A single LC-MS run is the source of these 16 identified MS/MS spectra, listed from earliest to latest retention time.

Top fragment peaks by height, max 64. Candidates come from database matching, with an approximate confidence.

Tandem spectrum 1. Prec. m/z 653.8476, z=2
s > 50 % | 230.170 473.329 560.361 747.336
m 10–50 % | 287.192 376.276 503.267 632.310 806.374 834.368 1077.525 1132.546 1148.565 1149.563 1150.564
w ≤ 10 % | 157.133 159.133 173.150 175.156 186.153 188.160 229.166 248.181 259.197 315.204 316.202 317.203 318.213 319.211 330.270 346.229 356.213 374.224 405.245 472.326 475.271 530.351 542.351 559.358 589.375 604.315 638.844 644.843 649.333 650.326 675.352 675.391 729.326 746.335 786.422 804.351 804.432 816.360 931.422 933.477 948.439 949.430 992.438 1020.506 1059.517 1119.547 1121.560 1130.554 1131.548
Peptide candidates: {"[TMT6plex]-GSEEDSPK[TMT6plex]": "confident, 99%"}
Chemical formula: C49[13C]8H93N11[15N]2O21 | Intensity explained: 68% | Cleavages seen: 7 of 7 | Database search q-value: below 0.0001 | Species: Homo sapiens | Order not shown by the fragments: none
Fragment annotation: b5 = 747.34, cleaved tag = 230.17, y3 = 560.36, y2 = 473.33, y1 = 376.28, b6 = 834.37, b3 = 503.27, b4 = 632.31, a6 = 806.37, b1 = 287.19, a3 = 475.27, a4 = 604.32, b2 = 374.22, a2 = 346.23, y5 = 804.43, prec-H2O++ = 644.84, y4 = 675.39, a1 = 259.20, y3-H2O = 542.35, b5-H2O = 729.33, b6-H2O = 816.36, y7 = 1020.51, y6 = 933.48, b7 = 931.42, b2-H2O = 356.21, y5-H2O = 786.42

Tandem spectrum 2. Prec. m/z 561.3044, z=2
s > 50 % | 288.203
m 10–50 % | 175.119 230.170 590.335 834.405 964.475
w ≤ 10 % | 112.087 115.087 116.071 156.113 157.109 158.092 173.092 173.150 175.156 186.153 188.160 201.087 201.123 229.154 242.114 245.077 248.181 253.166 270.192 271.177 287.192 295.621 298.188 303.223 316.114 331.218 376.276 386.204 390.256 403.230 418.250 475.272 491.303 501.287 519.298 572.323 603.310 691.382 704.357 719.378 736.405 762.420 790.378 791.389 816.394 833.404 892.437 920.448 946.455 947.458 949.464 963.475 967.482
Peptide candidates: {"[TMT6plex]-TSTAEDLR": "confident, 99%"}
Chemical formula: C43[13C]4H81N12[15N]O18 | Intensity explained: 79% | Cleavages seen: 7 of 7 | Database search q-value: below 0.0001 | Species: Homo sapiens | Order not shown by the fragments: none
Fragment annotation: y2 = 288.20, y1 = 175.12, b6 = 834.41, cleaved tag = 230.17, b4 = 590.34, y1-NH3 = 158.09, y2-NH3 = 271.18, b3 = 519.30, b5 = 719.38, b1 = 331.22, b2 = 418.25, y7 = 791.39, a1 = 303.22, Imm-R-NH3 = 112.09, a5 = 691.38, y3 = 403.23, b3-H2O = 501.29, b6-H2O = 816.39, a3 = 491.30, AED internal = 316.11, y3-NH3 = 386.20, a2 = 390.26, y1-H2O = 157.11, AE internal = 201.09, y5 = 603.31, b4-H2O = 572.32, ED internal = 245.08, y6 = 704.36, y2-H2O = 270.19, TA internal = 173.09

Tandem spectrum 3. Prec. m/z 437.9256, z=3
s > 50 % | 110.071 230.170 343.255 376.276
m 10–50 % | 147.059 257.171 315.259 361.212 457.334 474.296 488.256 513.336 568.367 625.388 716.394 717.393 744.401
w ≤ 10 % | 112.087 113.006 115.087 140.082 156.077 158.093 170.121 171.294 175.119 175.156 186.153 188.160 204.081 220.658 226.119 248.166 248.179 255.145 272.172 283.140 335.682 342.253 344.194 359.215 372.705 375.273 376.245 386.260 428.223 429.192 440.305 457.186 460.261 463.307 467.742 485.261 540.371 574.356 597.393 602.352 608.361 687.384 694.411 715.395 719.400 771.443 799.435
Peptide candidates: {"[+229.1629]-IPQGC[+71.0371]HK[+229.1629]": "fairly confident, 90%"}
Species: Homo sapiens
Fragment annotation: cleaved tag = 230.17, b1 = 343.26, Imm-H = 110.07, y1 = 376.28, y2++ = 257.17, y2 = 513.34, a1 = 315.26, b4 = 625.39, b3 = 568.37, y4 = 744.40, PQ internal = 226.12, y6++ = 485.26, a5 = 771.44, PQG internal = 283.14, a3 = 540.37, y3 = 687.38, b4-NH3 = 608.36, y5-NH3++ = 428.22, y3++ = 344.19, b5 = 799.44, PQGC[+71.0371] internal = 457.19, y4++ = 372.71, b2 = 440.31, y3-NH3++ = 335.68, a4 = 597.39

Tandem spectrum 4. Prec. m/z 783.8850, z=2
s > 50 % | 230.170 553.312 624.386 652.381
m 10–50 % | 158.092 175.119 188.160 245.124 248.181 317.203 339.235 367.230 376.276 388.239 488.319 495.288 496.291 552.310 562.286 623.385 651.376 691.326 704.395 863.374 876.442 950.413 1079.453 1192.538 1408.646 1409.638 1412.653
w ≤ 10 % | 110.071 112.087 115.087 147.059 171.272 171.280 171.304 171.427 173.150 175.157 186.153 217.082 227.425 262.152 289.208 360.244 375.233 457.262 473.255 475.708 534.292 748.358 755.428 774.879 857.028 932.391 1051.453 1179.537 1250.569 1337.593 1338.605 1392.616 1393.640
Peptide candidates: {"[+229.1629]-SAC[+71.0371]EGDSELLSR": "fairly confident, 90%"}
Species: Homo sapiens
Fragment annotation: cleaved tag = 230.17, y6 = 704.40, y1 = 175.12, b8 = 1079.45, b6 = 863.37, b1 = 317.20, y8 = 876.44, b4 = 691.33, b2 = 388.24, b3 = 562.29, y4 = 488.32, y1-NH3 = 158.09, b9 = 1192.54, b7 = 950.41, y2-NH3 = 245.12, prec-H2O++ = 774.88, a1 = 289.21, y10 = 1179.54, a8 = 1051.45, Imm-R-NH3 = 112.09, a2 = 360.24, y11 = 1250.57, y2 = 262.15, b5 = 748.36, y3 = 375.23, b7-H2O = 932.39, a3 = 534.29

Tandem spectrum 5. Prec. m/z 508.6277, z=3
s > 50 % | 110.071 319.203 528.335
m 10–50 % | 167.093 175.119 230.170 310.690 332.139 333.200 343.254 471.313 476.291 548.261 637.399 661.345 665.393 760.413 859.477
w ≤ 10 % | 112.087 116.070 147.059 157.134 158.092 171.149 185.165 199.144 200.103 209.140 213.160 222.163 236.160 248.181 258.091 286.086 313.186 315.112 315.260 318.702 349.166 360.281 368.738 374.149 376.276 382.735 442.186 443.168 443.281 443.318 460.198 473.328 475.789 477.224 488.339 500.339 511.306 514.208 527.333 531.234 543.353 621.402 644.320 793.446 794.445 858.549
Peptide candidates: {"[+229.1629]-LQGHVVLAQC[+71.0371]R": "fairly confident, 90%"}
Species: Homo sapiens
Fragment annotation: Imm-H = 110.07, b3 = 528.34, b4++ = 333.20, y6 = 760.41, y5 = 661.35, b2 = 471.31, b4 = 665.39, y4 = 548.26, cleaved tag = 230.17, a4 = 637.40, y2-NH3 = 332.14, y1 = 175.12, b1 = 343.25, y7 = 859.48, y1-NH3 = 158.09, a3 = 500.34, b5++ = 382.74, a1 = 315.26, y3 = 477.22, VL internal = 213.16, VV-CO internal = 171.15, VL-CO internal = 185.17, y3-NH3 = 460.20, y2 = 349.17, Imm-R-NH3 = 112.09, LAQ internal = 313.19, y4-NH3 = 531.23, a2 = 443.32, AQ internal = 200.10, y5-NH3 = 644.32, VV internal = 199.14, AQC[+71.0371] internal = 374.15, b3-NH3 = 511.31

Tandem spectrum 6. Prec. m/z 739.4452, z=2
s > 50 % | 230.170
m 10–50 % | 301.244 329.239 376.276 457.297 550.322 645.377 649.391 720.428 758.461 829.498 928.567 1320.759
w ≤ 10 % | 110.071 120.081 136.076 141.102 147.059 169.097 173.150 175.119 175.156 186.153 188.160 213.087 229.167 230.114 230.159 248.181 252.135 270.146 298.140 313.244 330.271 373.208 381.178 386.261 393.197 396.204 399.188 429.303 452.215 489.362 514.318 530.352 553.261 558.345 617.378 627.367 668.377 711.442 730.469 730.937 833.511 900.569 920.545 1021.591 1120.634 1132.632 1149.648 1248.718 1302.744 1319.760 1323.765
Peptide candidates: {"[+229.1629]-VQTSIAVC[+71.0371]K[+229.1629]": "fairly confident, 90%"}
Species: Homo sapiens
Fragment annotation: cleaved tag = 230.17, y2 = 550.32, b1 = 329.24, a1 = 301.24, b6 = 829.50, y1 = 376.28, b4 = 645.38, y4 = 720.43, b2 = 457.30, b5 = 758.46, y3 = 649.39, b7 = 928.57, b3 = 558.35, y8 = 1149.65, y6 = 920.55, a5 = 730.47, y7 = 1021.59, y5 = 833.51, b4-H2O = 627.37, a3 = 530.35, a2 = 429.30, a4 = 617.38, y8-NH3 = 1132.63, prec-NH3++ = 730.94, TSIA internal = 373.21, a7 = 900.57, QT internal = 230.11

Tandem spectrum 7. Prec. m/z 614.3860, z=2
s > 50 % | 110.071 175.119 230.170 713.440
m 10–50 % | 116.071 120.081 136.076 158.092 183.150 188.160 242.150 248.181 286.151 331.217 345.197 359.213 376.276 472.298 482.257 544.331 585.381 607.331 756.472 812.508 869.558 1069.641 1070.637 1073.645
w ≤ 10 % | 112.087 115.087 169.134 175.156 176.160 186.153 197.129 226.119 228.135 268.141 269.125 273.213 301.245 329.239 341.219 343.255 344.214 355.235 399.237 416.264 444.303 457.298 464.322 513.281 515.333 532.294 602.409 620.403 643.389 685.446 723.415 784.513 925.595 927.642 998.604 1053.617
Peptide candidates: {"[TMT6plex]-EILQVIQR": "confident, 99%"}
Chemical formula: C52[13C]4H99N14[15N]O15 | Intensity explained: 52% | Cleavages seen: 7 of 7 | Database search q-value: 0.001 | Species: Homo sapiens | Order not shown by the fragments: none
Fragment annotation: cleaved tag = 230.17, b4 = 713.44, y1 = 175.12, b3 = 585.38, b1 = 359.21, b5 = 812.51, b2 = 472.30, a1 = 331.22, y7 = 869.56, y2-NH3 = 286.15, y6 = 756.47, y1-NH3 = 158.09, a2 = 444.30, a4 = 685.45, y3 = 416.26, LQV internal = 341.22, Imm-R-NH3 = 112.09, ILQ internal = 355.24, b6 = 925.60, y4 = 515.33, y5 = 643.39, a5 = 784.51, y3-NH3 = 399.24

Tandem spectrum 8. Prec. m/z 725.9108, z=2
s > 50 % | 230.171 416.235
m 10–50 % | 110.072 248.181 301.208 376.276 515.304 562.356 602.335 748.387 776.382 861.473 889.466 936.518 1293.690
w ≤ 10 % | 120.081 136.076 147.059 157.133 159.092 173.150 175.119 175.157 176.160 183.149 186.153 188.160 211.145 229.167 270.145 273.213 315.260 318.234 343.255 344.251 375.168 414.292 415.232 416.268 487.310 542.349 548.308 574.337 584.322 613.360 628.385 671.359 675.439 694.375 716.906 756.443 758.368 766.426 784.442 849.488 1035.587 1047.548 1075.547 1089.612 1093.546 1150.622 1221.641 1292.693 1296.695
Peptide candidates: {"[+229.1629]-ADVSC[+71.0371]LWK[+229.1629]": "fairly confident, 90%"}
Species: Homo sapiens
Fragment annotation: cleaved tag = 230.17, b2 = 416.24, y1 = 376.28, b5 = 776.38, y2 = 562.36, a5 = 748.39, b4 = 602.34, b6 = 889.47, b3 = 515.30, y5 = 936.52, b1 = 301.21, a6 = 861.47, a1 = 273.21, y3 = 675.44, y6 = 1035.59, y4 = 849.49, b7 = 1075.55, a3 = 487.31, Imm-W = 159.09, b5-H2O = 758.37, y7 = 1150.62, a7 = 1047.55, b4-H2O = 584.32, prec-H2O++ = 716.91, SC[+71.0371]L internal = 375.17, a4 = 574.34

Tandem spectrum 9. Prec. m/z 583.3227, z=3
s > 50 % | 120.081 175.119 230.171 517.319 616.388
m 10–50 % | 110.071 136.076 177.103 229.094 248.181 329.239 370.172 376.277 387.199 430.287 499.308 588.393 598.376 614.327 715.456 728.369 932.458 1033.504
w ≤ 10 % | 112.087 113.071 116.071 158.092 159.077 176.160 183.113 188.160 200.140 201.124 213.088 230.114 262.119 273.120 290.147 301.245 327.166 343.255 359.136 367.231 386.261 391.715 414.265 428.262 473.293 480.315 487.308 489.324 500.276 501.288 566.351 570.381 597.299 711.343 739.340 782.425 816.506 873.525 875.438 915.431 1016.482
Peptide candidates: {"[TMT6plex]-VTSVVTGFNNLPDR": "confident, 99%"}
Chemical formula: C74[13C]4H127N20[15N]O24 | Intensity explained: 75% | Cleavages seen: 12 of 13 | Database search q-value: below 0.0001 | Species: Homo sapiens | Order not shown by the fragments: N10-L11
Fragment annotation: Imm-F = 120.08, b4 = 616.39, b3 = 517.32, y1 = 175.12, cleaved tag = 230.17, y3 = 387.20, a4 = 588.39, b3-H2O = 499.31, y3-NH3 = 370.17, b5 = 715.46, b2 = 430.29, y6 = 728.37, b1 = 329.24, y9 = 1033.50, y8 = 932.46, b4-H2O = 598.38, y5 = 614.33, NN internal = 229.09, a3 = 489.32, y6-NH3 = 711.34, b7 = 873.53, y7 = 875.44, a1 = 301.25, b6 = 816.51, VT-H2O internal = 183.11, FN internal = 262.12, PD internal = 213.09, Imm-R-NH3 = 112.09, y1-NH3 = 158.09, y2 = 290.15, y5-NH3 = 597.30, TG internal = 159.08, VT internal = 201.12, y9-NH3 = 1016.48, y2-NH3 = 273.12, y8-NH3 = 915.43

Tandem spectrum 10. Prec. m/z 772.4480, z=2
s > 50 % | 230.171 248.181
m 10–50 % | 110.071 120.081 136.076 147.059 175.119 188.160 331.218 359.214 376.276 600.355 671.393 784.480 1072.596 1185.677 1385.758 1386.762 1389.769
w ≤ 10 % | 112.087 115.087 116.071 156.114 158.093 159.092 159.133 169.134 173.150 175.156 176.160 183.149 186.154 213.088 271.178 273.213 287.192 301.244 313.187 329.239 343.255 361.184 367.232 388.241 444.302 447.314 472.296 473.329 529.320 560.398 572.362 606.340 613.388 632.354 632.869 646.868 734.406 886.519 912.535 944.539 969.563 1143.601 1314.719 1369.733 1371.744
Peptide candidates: {"[+229.1629]-ELGAALQGC[+71.0371]LLR": "fairly confident, 90%"}
Species: Homo sapiens
Fragment annotation: cleaved tag = 230.17, y1 = 175.12, b1 = 359.21, b5 = 671.39, a1 = 331.22, y11 = 1185.68, y10 = 1072.60, b4 = 600.36, b6 = 784.48, y1-NH3 = 158.09, b8 = 969.56, b7 = 912.54, b3 = 529.32, b2 = 472.30, b9 = 1143.60, Imm-R-NH3 = 112.09, a4 = 572.36, y8 = 944.54, a2 = 444.30, y5 = 632.35, ALQ internal = 313.19, y2-NH3 = 271.18

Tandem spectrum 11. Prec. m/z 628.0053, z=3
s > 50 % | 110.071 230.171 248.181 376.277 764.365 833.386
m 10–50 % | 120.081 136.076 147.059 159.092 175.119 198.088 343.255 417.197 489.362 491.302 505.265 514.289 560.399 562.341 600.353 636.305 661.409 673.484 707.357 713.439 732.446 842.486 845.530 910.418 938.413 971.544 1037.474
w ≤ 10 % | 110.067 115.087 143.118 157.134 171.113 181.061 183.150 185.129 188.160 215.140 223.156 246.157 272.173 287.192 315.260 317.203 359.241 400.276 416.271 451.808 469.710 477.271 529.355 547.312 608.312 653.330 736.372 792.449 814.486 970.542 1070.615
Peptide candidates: {"[+229.1629]-SGMMQC[+71.0371]VIAVADK[+229.1629]": "fairly confident, 90%"}
Species: Homo sapiens
Fragment annotation: cleaved tag = 230.17, y1 = 376.28, b5 = 764.37, y3 = 562.34, b3 = 505.27, b4 = 636.31, y5 = 732.45, y2 = 491.30, y4 = 661.41, b6 = 938.41, b7 = 1037.47, a6 = 910.42, y6 = 845.53, a4 = 608.31, y2++ = 246.16, a3 = 477.27, b1 = 317.20, a5 = 736.37
Apparently also in the isolation window: [TMT6plex]-LEAGLEQVHLALK[TMT6plex], charge 3, m/z 627.05; its peaks: y2 = 489.36, y3 = 560.40, b4 = 600.35, y4 = 673.48, b5 = 713.44, b6 = 842.49, b7 = 970.54

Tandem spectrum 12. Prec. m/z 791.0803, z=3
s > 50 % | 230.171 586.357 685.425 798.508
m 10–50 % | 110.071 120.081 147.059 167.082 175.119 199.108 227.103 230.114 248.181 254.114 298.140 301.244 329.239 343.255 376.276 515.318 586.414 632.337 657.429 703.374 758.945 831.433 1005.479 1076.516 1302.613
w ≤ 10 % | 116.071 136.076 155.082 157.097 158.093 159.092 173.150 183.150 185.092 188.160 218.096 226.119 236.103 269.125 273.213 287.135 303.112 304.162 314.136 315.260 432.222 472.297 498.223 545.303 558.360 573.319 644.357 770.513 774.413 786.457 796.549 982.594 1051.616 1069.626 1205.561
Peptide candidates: {"[+229.1629]-VWAVLPSSPEAC[+71.0371]GAASLQER": "fairly confident, 90%"}
Species: Homo sapiens
Fragment annotation: b4 = 685.43, b3 = 586.36, cleaved tag = 230.17, b5 = 798.51, y8 = 831.43, y1 = 175.12, y9 = 1005.48, PE internal = 227.10, b1 = 329.24, y10 = 1076.52, PE-CO internal = 199.11, y6 = 703.37, b2 = 515.32, PEA internal = 298.14, PS-H2O internal = 167.08, y5 = 632.34, y12 = 1302.61, AAS internal = 230.11, a1 = 301.24, a4 = 657.43, AC[+71.0371]G internal = 303.11, y7 = 774.41, PS internal = 185.09, PS-CO internal = 157.10, y1-NH3 = 158.09, y11 = 1205.56, a3 = 558.36, y2-NH3 = 287.14, y4 = 545.30, b8-H2O = 1051.62, y3 = 432.22, a5 = 770.51, PSSPE internal = 498.22, Imm-W = 159.09, b8 = 1069.63, SPE internal = 314.14, b7 = 982.59, y2 = 304.16

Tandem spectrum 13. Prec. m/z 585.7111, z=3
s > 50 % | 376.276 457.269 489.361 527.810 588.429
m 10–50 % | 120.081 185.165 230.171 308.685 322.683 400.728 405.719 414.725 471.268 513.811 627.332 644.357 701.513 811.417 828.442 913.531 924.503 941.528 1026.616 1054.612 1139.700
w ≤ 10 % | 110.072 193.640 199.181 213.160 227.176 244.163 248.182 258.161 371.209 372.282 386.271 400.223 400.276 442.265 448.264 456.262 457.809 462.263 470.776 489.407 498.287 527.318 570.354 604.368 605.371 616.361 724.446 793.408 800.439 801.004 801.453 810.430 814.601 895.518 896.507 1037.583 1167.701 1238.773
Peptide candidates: {"[TMT6plex]-REEPSLLLVLK[TMT6plex]": "confident, 99%"}
Chemical formula: C75[13C]8H145N17[15N]2O21 | Intensity explained: 77% | Cleavages seen: 10 of 10 | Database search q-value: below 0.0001 | Species: Homo sapiens | Order not shown by the fragments: none
Fragment annotation: y2 = 489.36, y1 = 376.28, y3 = 588.43, b7++ = 527.81, b6++ = 471.27, b5++ = 414.73, cleaved tag = 230.17, y4 = 701.51, a6 = 913.53, b6 = 941.53, b3++ = 322.68, a7 = 1026.62, b5 = 828.44, b7 = 1054.61, LV-CO internal = 185.17, b5-H2O++ = 405.72, a8 = 1139.70, b5-NH3 = 811.42, b3-NH3 = 627.33, b3 = 644.36, b6-NH3 = 924.50, LL-CO internal = 199.18, y5 = 814.60, b5-H2O = 810.43, b2++ = 258.16, b8 = 1167.70, b6-H2O++ = 462.26, b4++ = 371.21, LL internal = 227.18, b7-NH3 = 1037.58, LV internal = 213.16, b1 = 386.27, a3 = 616.36, b2-NH3 = 498.29, b1++ = 193.64

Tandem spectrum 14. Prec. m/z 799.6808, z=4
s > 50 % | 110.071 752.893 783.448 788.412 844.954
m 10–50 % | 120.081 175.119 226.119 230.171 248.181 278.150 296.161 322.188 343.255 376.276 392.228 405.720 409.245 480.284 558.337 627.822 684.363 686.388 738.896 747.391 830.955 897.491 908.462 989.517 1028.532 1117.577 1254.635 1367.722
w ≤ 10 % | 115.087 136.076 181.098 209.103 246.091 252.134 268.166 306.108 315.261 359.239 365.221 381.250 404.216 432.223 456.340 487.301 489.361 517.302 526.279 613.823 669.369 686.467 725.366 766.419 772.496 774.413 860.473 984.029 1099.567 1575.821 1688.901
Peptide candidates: {"[+229.1629]-C[+71.0371]ITELEQHLHAIPPTLAMNPQAQALR": "fairly confident, 90%"}
Species: Homo sapiens
Fragment annotation: y7 = 783.45, b11++ = 788.41, b12++ = 844.95, Imm-H = 110.07, b10++ = 752.89, b8++ = 627.82, cleaved tag = 230.17, b7 = 1117.58, PPT-H2O internal = 278.15, b9++ = 684.36, y5 = 558.34, y1 = 175.12, y8 = 897.49, PPT internal = 296.16, y7++ = 392.23, b6 = 989.52, b4 = 747.39, PQ internal = 226.12, y9 = 1028.53, IPPT internal = 409.25, y6 = 686.39, LHA internal = 322.19, b8 = 1254.64, PPTLA internal = 480.28, b9 = 1367.72, y7-NH3 = 766.42, y10 = 1099.57, HA internal = 209.10, y6-NH3 = 669.37, b5 = 860.47, b1 = 404.22, y4 = 487.30, y3 = 359.24, b12 = 1688.90, b11 = 1575.82, b2 = 517.30, MN internal = 246.09

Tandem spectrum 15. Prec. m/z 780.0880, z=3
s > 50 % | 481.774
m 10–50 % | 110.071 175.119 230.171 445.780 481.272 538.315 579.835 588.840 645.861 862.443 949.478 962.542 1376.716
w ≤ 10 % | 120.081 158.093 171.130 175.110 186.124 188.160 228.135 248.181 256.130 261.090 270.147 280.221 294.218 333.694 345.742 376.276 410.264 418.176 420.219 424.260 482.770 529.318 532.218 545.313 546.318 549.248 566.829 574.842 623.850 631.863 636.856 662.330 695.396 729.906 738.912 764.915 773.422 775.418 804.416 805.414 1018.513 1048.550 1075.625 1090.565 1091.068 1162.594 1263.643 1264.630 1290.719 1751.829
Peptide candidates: {"[TMT6plex]-K[TMT6plex]MEDLTNVSSLLNMER": "confident, 99%"}
Chemical formula: C93[13C]8H174N24[15N]2O32S2 | Intensity explained: 70% | Cleavages seen: 12 of 15 | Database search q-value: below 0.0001 | Species: Homo sapiens | Order not shown by the fragments: M2-E3, N13-E15
Fragment annotation: b4++ = 481.77, b7++ = 645.86, y8 = 949.48, cleaved tag = 230.17, y1 = 175.12, b5++ = 538.32, b6++ = 588.84, y7 = 862.44, b6-H2O++ = 579.84, y12 = 1376.72, b4 = 962.54, y10 = 1162.59, y5 = 662.33, b3++ = 424.26, b10-H2O++ = 773.42, y11 = 1263.64, y4 = 549.25, b1++ = 294.22, b7-H2O++ = 636.86, b8++ = 695.40, y9 = 1048.55, y6 = 775.42, b9-H2O++ = 729.91, b9++ = 738.91, b5 = 1075.63, LN internal = 228.14, y1-NH3 = 158.09, b7 = 1290.72, ME internal = 261.09, y3-NH3 = 418.18, y4-NH3 = 532.22, y15 = 1751.83

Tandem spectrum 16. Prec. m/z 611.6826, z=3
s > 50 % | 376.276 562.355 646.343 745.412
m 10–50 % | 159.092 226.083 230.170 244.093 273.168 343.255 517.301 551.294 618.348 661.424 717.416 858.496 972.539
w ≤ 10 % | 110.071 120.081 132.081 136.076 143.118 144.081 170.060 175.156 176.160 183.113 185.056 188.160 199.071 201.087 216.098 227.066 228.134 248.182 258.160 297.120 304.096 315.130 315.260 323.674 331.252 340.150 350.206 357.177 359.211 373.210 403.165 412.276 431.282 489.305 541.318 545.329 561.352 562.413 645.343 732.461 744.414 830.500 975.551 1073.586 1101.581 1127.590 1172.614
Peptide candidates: {"[+229.1629]-IC[+71.0371]EVINEAVWK[+229.1629]": "fairly confident, 90%"}
Species: Homo sapiens
Fragment annotation: y2 = 562.36, b4 = 745.41, b3 = 646.34, y1 = 376.28, cleaved tag = 230.17, b5 = 858.50, y3 = 661.42, NE internal = 244.09, Imm-W = 159.09, b1 = 343.26, b6 = 972.54, a3 = 618.35, NE-H2O internal = 226.08, b2 = 517.30, a4 = 717.42, y2-NH3++ = 273.17, y4 = 732.46, IN internal = 228.13, NEA internal = 315.13, b7 = 1101.58, a1 = 315.26, NE-CO internal = 216.10, b8 = 1172.61, a5 = 830.50, INE internal = 357.18, NEA-H2O internal = 297.12, y2-NH3 = 545.33, EA internal = 201.09, a7 = 1073.59, a2 = 489.31, y6 = 975.55, C[+71.0371]EV internal = 403.17, C[+71.0371]E internal = 304.10

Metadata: The sample is from Homo sapiens. The peptides result from digestion with trypsin. Fragmentation by HCD; spectra measured on LTQ Orbitrap.